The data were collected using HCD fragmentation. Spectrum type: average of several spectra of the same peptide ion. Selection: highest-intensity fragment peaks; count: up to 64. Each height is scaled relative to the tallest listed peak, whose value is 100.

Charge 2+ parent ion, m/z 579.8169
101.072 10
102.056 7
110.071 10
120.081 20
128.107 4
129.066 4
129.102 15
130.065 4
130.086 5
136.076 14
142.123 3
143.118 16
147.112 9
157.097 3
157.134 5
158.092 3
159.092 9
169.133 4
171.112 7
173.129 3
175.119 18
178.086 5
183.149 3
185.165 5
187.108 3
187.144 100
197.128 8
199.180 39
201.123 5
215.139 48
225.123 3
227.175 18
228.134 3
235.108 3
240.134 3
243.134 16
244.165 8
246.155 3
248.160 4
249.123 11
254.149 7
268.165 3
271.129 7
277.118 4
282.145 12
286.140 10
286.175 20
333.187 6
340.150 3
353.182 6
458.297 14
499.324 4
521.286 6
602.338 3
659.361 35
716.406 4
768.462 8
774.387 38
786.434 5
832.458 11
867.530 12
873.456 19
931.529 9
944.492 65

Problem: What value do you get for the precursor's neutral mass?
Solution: Neutral mass = 2 × (m/z − 1.00728) = 1157.619 Da.

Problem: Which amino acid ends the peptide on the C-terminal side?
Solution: Arginine, R.

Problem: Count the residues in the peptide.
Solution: Length: 11 residues.

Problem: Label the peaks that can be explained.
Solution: 175.119 [y1 +R]; 246.155 [y2 +A]; 602.338 [y5 +GWL]; 659.361 [y6 +G]; 774.387 [y7 +D]; 873.456 [y8 +V]; 944.492 [y9 +A]; 215.139 [b2 +TI]; 286.175 [b3 +A]; 158.092 [y1-NH3]; 197.128 [b2-H2O]; 268.165 [b3-H2O]; 187.144 [a2]; 143.118 [int. AV-CO]; 171.112 [int. AV]; 286.140 [int. AVD]; 159.092 [imm(W)]

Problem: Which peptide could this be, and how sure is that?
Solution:
- TIAVDGGWLAR (0.99)

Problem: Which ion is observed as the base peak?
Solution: m/z 187.144 is identified as a2, representing the first 2 residues (TI), charge 1+, minus CO.

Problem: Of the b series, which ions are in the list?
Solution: b2 and b3.

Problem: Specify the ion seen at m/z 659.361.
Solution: That peak, m/z 659.361, is y6: the last 6 residues (GGWLAR), charge 1+.